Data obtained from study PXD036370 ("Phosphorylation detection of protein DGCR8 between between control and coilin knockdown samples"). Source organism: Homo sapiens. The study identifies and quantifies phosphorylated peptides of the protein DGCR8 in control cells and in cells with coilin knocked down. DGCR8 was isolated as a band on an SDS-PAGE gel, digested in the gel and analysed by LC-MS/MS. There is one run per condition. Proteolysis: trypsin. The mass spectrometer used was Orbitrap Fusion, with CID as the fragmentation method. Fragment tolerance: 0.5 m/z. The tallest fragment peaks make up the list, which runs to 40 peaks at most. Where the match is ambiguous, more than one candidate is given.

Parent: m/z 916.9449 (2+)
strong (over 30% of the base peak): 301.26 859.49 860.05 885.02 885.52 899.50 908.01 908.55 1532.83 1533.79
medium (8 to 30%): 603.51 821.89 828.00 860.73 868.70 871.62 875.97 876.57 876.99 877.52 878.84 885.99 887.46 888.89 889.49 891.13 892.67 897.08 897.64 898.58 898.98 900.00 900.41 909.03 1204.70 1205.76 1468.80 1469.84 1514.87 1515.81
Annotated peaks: -
Call: unassigned